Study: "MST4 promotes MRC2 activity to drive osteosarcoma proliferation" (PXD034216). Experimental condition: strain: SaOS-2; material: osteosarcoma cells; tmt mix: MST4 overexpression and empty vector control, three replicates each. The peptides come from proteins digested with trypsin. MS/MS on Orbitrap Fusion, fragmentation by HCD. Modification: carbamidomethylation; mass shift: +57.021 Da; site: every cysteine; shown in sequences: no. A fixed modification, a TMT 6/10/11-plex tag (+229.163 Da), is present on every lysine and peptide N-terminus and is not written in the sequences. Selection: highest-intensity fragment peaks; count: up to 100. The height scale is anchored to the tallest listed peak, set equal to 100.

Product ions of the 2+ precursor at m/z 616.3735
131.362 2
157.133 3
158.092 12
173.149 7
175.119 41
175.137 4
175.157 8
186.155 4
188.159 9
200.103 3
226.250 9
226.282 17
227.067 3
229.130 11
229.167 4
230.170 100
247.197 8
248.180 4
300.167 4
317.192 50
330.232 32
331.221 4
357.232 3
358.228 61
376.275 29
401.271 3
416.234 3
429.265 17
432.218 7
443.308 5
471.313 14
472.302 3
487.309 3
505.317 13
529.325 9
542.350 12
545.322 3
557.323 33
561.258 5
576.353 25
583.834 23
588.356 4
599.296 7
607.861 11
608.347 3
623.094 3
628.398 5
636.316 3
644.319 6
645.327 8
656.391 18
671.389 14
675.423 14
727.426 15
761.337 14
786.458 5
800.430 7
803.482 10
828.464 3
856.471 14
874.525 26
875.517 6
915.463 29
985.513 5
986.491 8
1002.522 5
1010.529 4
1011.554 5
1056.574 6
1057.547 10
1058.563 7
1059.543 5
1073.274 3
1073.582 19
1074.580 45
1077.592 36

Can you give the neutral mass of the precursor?
Take the m/z, subtract 1.00728, multiply what remains by 2, and you get 1230.732 Da.

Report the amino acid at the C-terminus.
Lysine (K)

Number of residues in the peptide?
Its length is 7 residues.

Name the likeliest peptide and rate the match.
QAQVAEK
Probability correct: 0.99
Alternatives: none

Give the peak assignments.
230.170,cleaved tag
330.232,a1+
358.228,b1+
376.275,y1+
401.271,a2+
429.265,b2+
487.309,y2-H2O+
505.317,y2+
529.325,a3+
557.323,b3+
576.353,y3+
607.861,p-NH3++
628.398,a4+
656.391,b4+
675.423,y4+
727.426,b5+
786.458,y5-NH3+
803.482,y5+
856.471,b6+
874.525,y6+

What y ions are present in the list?
y1, y2, y3, y4, y5 and y6.

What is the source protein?
ADP-ribosylation factor GTPase-activating protein 2 (ARFGAP2, Q8N6H7), residues 247 to 253.